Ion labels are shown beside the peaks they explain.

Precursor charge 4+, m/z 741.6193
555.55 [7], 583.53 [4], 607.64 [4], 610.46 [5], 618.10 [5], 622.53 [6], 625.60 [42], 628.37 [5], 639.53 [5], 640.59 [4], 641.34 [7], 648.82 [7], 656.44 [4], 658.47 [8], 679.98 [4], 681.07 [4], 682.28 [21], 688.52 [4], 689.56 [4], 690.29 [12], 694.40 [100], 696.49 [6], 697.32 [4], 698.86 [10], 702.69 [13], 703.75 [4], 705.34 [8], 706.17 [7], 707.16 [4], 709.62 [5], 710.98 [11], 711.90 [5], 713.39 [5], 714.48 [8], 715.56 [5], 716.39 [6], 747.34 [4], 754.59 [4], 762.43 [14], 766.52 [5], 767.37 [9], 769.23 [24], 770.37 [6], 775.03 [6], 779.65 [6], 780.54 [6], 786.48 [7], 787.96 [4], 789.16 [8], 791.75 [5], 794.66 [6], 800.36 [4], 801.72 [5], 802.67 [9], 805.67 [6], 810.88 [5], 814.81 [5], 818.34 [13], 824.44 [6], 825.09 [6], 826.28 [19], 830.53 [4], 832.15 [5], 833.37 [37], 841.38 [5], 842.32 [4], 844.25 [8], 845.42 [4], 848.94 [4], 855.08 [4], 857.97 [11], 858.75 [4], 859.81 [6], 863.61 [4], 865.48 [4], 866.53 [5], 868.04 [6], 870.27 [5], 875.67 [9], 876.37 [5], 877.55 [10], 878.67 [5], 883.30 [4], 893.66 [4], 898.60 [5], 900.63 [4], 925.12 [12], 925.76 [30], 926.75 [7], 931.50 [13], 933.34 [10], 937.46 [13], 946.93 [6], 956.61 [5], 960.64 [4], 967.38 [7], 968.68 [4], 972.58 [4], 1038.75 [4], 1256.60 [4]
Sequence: none found

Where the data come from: Taxon: Gallus gallus. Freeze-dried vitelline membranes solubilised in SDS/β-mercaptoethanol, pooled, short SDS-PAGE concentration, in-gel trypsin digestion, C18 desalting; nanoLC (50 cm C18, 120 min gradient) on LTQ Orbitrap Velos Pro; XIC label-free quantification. Sample details: strain: Lohmann Tradition laying hens; material: egg vitelline membrane; time: 0 days (freshly laid); treatment: none (freshly laid). Protease used: trypsin. Recorded on LTQ Orbitrap Velos. Fragment masses are of low resolution, good to about 0.5 m/z.